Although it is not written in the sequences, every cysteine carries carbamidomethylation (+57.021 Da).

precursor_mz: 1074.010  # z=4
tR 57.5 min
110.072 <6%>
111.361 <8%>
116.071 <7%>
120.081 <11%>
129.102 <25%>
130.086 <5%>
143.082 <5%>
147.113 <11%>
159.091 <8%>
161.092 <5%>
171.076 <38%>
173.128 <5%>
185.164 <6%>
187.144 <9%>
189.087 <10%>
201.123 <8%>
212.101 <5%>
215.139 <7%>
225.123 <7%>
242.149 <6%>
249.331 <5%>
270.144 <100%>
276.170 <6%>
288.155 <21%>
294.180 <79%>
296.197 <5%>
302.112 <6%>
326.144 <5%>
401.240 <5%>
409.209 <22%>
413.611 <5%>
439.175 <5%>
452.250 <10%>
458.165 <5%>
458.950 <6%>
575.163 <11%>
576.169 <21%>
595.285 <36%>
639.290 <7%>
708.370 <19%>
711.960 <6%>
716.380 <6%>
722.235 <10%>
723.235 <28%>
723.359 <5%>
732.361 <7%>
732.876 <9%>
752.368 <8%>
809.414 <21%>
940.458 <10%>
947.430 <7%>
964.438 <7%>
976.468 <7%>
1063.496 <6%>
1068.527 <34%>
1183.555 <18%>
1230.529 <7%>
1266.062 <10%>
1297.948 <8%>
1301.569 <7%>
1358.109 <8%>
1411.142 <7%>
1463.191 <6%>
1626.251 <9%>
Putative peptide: HQNSITQVSIYEVDKQDCRKFCTTGIDGAMTIWDFK at M+1 (strong, 85%)
Mods: only the fixed ones; Share of listed intensity explained: 39%; Cleavages seen: 9 of 35; Organism: Homo sapiens; Precursor neutral mass: 4292.011 Da (M+1 peak); Order not shown by the fragments: H1-I26, G28-A29
Ions assigned:
y2	294.180
y4	595.285
y9	1068.527
y1-H2O	129.102
y3	409.209
y6	809.414
y5	708.370
y10	1183.555
y1	147.113
Imm-F	120.081
y7	940.458
Imm-W	159.091
b23-NH3^2+	1411.142
Imm-H	110.072
y2-H2O	276.170
y1-NH3	130.086

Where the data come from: The biological source of the sample is Homo sapiens. Which fragmentation method? HCD.